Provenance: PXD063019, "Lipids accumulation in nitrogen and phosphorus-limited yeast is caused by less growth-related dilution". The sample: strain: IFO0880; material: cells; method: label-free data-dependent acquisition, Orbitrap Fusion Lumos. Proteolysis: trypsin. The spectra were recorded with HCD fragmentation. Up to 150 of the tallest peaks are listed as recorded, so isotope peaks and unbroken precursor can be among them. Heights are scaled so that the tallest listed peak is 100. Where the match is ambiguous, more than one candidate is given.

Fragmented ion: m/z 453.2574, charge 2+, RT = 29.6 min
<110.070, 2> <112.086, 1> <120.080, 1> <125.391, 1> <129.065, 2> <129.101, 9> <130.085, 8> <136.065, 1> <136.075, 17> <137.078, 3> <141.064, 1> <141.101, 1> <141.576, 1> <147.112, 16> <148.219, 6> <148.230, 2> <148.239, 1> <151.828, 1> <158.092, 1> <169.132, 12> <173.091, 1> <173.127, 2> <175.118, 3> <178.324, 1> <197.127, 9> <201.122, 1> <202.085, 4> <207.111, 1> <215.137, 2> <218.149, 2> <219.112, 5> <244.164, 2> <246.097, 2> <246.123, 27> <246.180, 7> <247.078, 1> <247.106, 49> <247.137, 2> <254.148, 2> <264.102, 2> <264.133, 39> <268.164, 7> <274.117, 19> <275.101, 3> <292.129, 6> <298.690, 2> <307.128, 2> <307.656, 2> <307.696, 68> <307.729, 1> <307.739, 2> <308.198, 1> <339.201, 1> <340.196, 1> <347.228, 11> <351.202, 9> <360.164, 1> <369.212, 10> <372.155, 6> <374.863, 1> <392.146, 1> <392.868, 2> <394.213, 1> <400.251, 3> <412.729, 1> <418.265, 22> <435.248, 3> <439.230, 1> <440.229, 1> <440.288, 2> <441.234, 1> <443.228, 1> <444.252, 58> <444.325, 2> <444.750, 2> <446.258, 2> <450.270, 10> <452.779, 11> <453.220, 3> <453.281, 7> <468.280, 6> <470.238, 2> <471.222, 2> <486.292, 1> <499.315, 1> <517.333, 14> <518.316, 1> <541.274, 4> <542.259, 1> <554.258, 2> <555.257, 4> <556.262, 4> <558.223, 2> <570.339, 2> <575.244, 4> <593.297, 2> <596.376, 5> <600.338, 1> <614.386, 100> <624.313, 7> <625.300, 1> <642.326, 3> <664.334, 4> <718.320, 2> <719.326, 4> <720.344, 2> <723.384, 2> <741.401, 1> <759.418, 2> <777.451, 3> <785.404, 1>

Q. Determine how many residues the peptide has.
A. 8 residues.

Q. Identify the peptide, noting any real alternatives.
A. QYPVATVK - 99%

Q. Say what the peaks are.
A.
- 147.112: y1
- 246.180: y2
- 347.228: y3
- 418.265: y4
- 517.333: y5
- 614.386: y6
- 307.696: y6++
- 777.451: y7
- 292.129: b2
- 129.101: y1-H2O
- 130.085: y1-NH3
- 400.251: y4-H2O
- 201.122: y4-NH3++
- 596.376: y6-H2O
- 298.690: y6-H2O++
- 274.117: b2-H2O
- 275.101: b2-NH3
- 372.155: b3-NH3
- 470.238: b4-H2O
- 471.222: b4-NH3
- 541.274: b5-H2O
- 542.259: b5-NH3
- 642.326: b6-H2O
- 264.133: a2
- 444.252: precursor-H2O++
- 169.132: int. PV-CO
- 173.091: int. AT
- 197.127: int. PV
- 268.164: int. PVA
- 369.212: int. PVAT
- 468.280: int. PVATV
- 136.075: imm(Y)
- 137.078: imm(Y) iso1
- 308.198: y6++ iso1
- 444.750: precursor-H2O++ iso1